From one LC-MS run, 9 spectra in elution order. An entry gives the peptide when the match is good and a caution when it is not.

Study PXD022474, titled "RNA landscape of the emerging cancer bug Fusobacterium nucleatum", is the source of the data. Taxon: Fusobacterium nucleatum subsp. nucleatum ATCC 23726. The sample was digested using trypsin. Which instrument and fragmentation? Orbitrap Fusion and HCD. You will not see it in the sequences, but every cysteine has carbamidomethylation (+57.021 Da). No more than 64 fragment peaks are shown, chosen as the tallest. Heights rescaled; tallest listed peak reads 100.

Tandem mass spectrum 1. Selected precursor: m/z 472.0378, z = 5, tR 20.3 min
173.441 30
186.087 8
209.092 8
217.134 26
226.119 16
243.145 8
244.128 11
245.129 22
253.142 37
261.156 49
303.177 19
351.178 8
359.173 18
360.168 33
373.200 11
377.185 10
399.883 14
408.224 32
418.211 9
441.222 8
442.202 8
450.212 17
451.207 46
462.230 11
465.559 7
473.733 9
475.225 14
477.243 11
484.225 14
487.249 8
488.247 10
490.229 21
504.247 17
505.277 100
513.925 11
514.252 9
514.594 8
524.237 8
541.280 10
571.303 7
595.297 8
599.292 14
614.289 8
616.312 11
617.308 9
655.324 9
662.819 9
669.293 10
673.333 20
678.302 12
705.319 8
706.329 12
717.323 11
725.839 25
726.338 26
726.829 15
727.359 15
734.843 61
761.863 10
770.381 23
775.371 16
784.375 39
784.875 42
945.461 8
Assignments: 186.087 -> int(GQ), 217.134 -> int(PF-CO), 226.119 -> int(QP), 243.145 -> y2-H2O, 244.128 -> y2-NH3, 245.129 -> int(PF), 253.142 -> y4++, 261.156 -> y2, 359.173 -> int(PFN), 408.224 -> y3, 418.211 -> int(KW[Dioxidation]A), 462.230 -> b4, 488.247 -> y4-NH3, 490.229 -> b13+++, 505.277 -> y4, 599.292 -> b5, 616.312 -> y5-NH3, 662.819 -> b11++, 673.333 -> y6-NH3, 706.329 -> b12++, 725.839 -> b13-H2O++, 726.338 -> b13-H2O++ isotope, 734.843 -> b13++, 775.371 -> b14-H2O++, 784.375 -> b14++, 784.875 -> b14++ isotope, 945.461 -> b7
Candidate peptides: {"LGYQHKW[Dioxidation]AGHNSGVVGQPFNK": 0.85}
Share of listed intensity explained: 58%
Organism: Fusobacterium nucleatum

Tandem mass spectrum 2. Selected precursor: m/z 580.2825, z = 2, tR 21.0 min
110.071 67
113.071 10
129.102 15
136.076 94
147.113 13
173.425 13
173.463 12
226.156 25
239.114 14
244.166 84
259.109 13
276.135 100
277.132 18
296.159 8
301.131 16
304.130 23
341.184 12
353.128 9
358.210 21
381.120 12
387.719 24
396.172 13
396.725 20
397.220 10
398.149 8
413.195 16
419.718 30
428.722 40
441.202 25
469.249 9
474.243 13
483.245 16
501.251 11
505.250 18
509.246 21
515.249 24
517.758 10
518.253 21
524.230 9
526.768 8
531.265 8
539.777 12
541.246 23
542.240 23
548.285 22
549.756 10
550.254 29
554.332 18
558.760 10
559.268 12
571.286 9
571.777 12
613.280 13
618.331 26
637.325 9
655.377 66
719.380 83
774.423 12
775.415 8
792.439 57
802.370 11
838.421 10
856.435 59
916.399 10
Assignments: 110.071 -> immonium H, 113.071 -> a1, 129.102 -> y1-H2O, 136.076 -> immonium Y, 147.113 -> y1, 226.156 -> y2-H2O, 239.114 -> int(HT), 244.166 -> y2, 276.135 -> a2, 301.131 -> int(YH), 304.130 -> b2, 341.184 -> y3-NH3, 358.210 -> y3, 396.725 -> y7-CH4SO++, 413.195 -> a3, 419.718 -> y7-H2O++, 428.722 -> y7++, 501.251 -> y8-H2O++, 505.250 -> y4, 524.230 -> b4-H2O, 542.240 -> b4, 548.285 -> parent-CH4SO++, 554.332 -> y5-CH4SO, 571.286 -> parent-H2O++, 571.777 -> parent-NH3++, 618.331 -> y5, 655.377 -> y6-CH4SO, 719.380 -> y6, 792.439 -> y7-CH4SO, 802.370 -> b6, 838.421 -> y7-H2O, 856.435 -> y7, 916.399 -> b7
Candidate peptides: {"[Delta:H(2)C(2)]-NYHTLM[Oxidation]NPK": 0.85}
Share of listed intensity explained: 71%
Organism: Fusobacterium nucleatum

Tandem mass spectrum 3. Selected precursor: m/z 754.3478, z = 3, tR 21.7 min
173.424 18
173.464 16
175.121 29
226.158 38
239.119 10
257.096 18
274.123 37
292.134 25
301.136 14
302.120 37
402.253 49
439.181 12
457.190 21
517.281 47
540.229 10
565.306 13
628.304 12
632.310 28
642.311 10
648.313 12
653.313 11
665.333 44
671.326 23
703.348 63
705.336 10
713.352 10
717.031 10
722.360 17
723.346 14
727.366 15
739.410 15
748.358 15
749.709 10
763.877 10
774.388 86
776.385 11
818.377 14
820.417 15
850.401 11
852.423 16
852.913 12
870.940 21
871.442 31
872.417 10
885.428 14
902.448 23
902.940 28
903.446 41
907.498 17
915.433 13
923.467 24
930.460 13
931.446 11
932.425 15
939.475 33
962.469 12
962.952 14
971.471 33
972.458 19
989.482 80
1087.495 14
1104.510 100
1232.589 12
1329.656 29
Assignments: 175.121 -> y1, 226.158 -> int(PK), 239.119 -> int(HT), 292.134 -> a2, 301.136 -> int(YH), 302.120 -> b2-H2O, 402.253 -> y3, 439.181 -> b3-H2O, 457.190 -> b3, 517.281 -> y4, 540.229 -> b4-H2O, 632.310 -> y5, 653.313 -> b5-H2O, 665.333 -> y12++, 671.326 -> b5, 703.348 -> y6, 713.352 -> y13-H2O++, 722.360 -> y13++, 748.358 -> parent-H2O+++, 774.388 -> y7, 820.417 -> y15-CH4SO++, 852.423 -> y15++, 870.940 -> y16-CH4SO++, 871.442 -> y16-CH4SO++ isotope, 885.428 -> y8-NH3, 902.448 -> y8, 902.940 -> y16++, 903.446 -> y16++ isotope, 939.475 -> y17-CH4SO++, 962.469 -> y17-H2O++, 962.952 -> y17-NH3++, 971.471 -> y17++, 972.458 -> y9-NH3, 989.482 -> y9, 1104.510 -> y10, 1329.656 -> y12
Candidate peptides: {"[Acetyl]-NYHTLM[Oxidation]NPKDSQAADDQVR": 0.85}
Share of listed intensity explained: 73%
Organism: Fusobacterium nucleatum

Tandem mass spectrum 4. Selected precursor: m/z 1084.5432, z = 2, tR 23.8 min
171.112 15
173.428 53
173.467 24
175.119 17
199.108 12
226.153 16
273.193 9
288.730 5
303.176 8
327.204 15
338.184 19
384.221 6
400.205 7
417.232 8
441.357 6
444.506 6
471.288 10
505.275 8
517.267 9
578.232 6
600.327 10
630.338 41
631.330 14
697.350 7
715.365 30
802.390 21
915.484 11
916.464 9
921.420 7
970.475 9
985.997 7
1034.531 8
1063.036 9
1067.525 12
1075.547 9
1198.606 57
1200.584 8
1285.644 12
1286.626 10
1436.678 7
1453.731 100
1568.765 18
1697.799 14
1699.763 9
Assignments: none
Candidate peptides: unassigned

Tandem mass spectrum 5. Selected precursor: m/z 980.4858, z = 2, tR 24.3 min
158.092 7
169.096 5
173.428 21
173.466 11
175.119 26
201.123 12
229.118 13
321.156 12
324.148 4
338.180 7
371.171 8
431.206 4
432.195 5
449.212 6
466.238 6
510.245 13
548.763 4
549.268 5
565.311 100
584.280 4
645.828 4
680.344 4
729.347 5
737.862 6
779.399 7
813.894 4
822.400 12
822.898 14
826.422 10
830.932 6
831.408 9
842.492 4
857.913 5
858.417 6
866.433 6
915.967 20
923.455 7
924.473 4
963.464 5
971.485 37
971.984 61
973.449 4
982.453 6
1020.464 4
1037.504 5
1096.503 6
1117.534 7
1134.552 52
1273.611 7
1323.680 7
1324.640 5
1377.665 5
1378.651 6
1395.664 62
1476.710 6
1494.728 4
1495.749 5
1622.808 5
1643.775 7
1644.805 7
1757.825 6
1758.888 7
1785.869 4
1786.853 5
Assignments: 158.092 -> y1-NH3, 169.096 -> int(AP), 175.119 -> y1, 201.123 -> a2, 229.118 -> b2, 321.156 -> y2-NH3, 338.180 -> y2, 371.171 -> int(PAW[Oxidation]), 449.212 -> y3-NH3, 466.238 -> y3, 510.245 -> y9-H2O++, 565.311 -> y4, 645.828 -> y11++, 680.344 -> y5, 737.862 -> y12-H2O++, 779.399 -> y6, 822.400 -> y14-NH3++, 822.898 -> y14-NH3++ isotope, 826.422 -> b7, 857.913 -> y15-NH3++, 858.417 -> y15-NH3++ isotope, 866.433 -> y7, 915.967 -> y16++, 923.455 -> b8, 971.485 -> parent-H2O++, 971.984 -> parent-NH3++, 1020.464 -> y9-NH3, 1037.504 -> b9, 1117.534 -> y10-NH3, 1134.552 -> y10, 1273.611 -> y11-NH3, 1377.665 -> b13-H2O, 1378.651 -> b13-NH3, 1395.664 -> b13, 1476.710 -> b14-H2O, 1494.728 -> b14, 1622.808 -> b15, 1643.775 -> y14-NH3, 1785.869 -> b16
Candidate peptides: {"EVAPAW[Oxidation]RPNGSVDVQYR": 0.70, "EVAP[Oxidation]AWRPNGSVDVQYR": 0.05}

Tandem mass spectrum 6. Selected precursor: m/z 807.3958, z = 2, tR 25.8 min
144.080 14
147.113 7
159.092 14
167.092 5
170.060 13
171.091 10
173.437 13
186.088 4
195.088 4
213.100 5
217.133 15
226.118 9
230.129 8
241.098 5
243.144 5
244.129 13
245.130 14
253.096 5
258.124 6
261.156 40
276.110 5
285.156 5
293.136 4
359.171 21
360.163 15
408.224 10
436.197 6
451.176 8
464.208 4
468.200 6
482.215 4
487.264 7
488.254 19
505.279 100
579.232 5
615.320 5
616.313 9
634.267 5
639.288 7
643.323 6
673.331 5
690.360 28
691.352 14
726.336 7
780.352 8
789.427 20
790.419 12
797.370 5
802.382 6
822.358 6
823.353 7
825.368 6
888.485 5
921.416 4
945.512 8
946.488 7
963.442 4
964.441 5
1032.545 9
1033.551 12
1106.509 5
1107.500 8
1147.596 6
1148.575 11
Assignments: 147.113 -> y1, 159.092 -> immonium W, 186.088 -> int(GQ), 217.133 -> int(PF-CO), 226.118 -> int(QP), 230.129 -> a2, 243.144 -> y2-H2O, 244.129 -> y2-NH3, 245.130 -> int(PF), 258.124 -> b2, 261.156 -> y2, 285.156 -> int(VGQ), 359.171 -> int(PFN), 408.224 -> y3, 468.200 -> b4, 487.264 -> y4-H2O, 488.254 -> y4-NH3, 505.279 -> y4, 616.313 -> y5-NH3, 673.331 -> y6-NH3, 690.360 -> y6, 789.427 -> y7, 797.370 -> a8, 825.368 -> b8, 888.485 -> y8, 945.512 -> y9, 963.442 -> b10-H2O, 964.441 -> b10-NH3, 1032.545 -> y10
Candidate peptides: {"WAGH[Oxidation]NSGVVGQPFNK": 0.70}

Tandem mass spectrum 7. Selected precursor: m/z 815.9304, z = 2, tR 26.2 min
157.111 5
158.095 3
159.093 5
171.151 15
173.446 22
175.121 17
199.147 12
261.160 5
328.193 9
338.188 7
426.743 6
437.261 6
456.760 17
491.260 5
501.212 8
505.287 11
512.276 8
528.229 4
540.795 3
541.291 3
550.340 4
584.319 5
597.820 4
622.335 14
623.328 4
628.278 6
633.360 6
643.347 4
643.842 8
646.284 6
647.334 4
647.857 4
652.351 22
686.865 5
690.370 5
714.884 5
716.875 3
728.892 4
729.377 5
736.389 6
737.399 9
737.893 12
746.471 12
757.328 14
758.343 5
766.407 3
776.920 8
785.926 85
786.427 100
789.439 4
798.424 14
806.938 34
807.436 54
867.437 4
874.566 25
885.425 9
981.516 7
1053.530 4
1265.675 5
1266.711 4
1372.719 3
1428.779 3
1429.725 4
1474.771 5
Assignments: 157.111 -> y1-H2O, 158.095 -> y1-NH3, 171.151 -> a2, 175.121 -> y1, 199.147 -> b2, 328.193 -> b3, 338.188 -> y2, 437.261 -> y3, 491.260 -> b4, 512.276 -> y8-H2O++, 550.340 -> y4, 597.820 -> b10++, 643.347 -> y10-H2O++, 643.842 -> y10-NH3++, 652.351 -> y10++, 716.875 -> y11++, 728.892 -> b12++, 746.471 -> y6, 757.328 -> b6, 766.407 -> y12++, 806.938 -> parent-H2O++, 807.436 -> parent-NH3++, 874.566 -> y7, 885.425 -> b7
Candidate peptides: {"VVEYVEKPVIVYR with a calcium ion in place of two protons (+37.947 Da) (unlocalised)": 0.90}
Organism: Fusobacterium nucleatum

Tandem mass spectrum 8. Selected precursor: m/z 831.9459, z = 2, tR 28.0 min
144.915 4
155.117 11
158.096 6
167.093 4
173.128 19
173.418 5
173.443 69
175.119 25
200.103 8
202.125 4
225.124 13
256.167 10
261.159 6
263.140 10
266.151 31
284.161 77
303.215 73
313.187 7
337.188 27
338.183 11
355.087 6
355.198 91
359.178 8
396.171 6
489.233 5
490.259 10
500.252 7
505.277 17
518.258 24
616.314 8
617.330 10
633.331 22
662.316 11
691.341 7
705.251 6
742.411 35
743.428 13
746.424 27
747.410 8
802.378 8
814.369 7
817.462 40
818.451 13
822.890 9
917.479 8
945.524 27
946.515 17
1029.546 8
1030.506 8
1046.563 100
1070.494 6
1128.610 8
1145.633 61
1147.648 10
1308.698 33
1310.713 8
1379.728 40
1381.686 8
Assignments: 175.119 -> y1, 200.103 -> int(QA), 256.167 -> a2, 263.140 -> int(YV), 266.151 -> b2-H2O, 284.161 -> b2, 303.215 -> y2, 313.187 -> int(QAI), 337.188 -> b3-H2O, 355.198 -> b3, 500.252 -> b4-H2O, 518.258 -> b4, 616.314 -> y5-NH3, 617.330 -> b5, 633.331 -> y5, 746.424 -> y6, 817.462 -> y7, 917.479 -> b8, 945.524 -> y8, 1029.546 -> y9-NH3, 1046.563 -> y9, 1128.610 -> y10-NH3, 1145.633 -> y10, 1308.698 -> y11, 1379.728 -> y12
Candidate peptides: {"[Acetyl]-LQAYVTQAINTDKR": 0.75}

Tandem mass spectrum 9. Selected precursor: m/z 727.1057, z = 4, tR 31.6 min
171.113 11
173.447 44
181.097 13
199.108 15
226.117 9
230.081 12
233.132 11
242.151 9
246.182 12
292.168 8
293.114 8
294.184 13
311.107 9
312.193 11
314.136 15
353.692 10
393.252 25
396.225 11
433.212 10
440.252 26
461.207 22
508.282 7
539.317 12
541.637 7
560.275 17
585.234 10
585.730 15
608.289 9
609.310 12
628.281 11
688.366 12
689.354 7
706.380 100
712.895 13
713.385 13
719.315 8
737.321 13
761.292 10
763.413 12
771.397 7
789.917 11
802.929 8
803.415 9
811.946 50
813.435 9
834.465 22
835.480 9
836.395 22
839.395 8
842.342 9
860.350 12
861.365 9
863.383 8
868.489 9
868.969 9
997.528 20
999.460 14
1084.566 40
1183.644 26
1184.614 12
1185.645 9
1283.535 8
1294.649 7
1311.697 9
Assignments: 171.113 -> int(PT-CO), 181.097 -> int(PT-H2O), 199.108 -> int(PT), 242.151 -> int(LQ), 246.182 -> y2, 292.168 -> int(KY), 293.114 -> int(YE), 294.184 -> int(LPT-H2O), 311.107 -> int(YM[Oxidation]), 312.193 -> int(LPT), 314.136 -> int(PTD), 353.692 -> y6++, 393.252 -> y3, 440.252 -> int(PTLQ), 461.207 -> int(PTDF), 508.282 -> y4, 541.637 -> y14+++, 560.275 -> int(PTDFV), 585.730 -> b9++, 688.366 -> y6-H2O, 689.354 -> y6-NH3, 706.380 -> y6, 712.895 -> y12++, 763.413 -> y13++, 802.929 -> y14-H2O++, 803.415 -> y14-NH3++, 811.946 -> y14++, 834.465 -> y7, 842.342 -> b7-H2O, 860.350 -> b7, 868.489 -> y15++, 997.528 -> y8, 1084.566 -> y9, 1183.644 -> y10, 1283.535 -> b10, 1294.649 -> y11-NH3, 1311.697 -> y11
Candidate peptides: {"DSNKYEVYM[Oxidation]LPTLQVSYKPTDFVK with an aluminium ion in place of three protons (+23.958 Da); the site is not settled": 0.90}
Organism: Fusobacterium nucleatum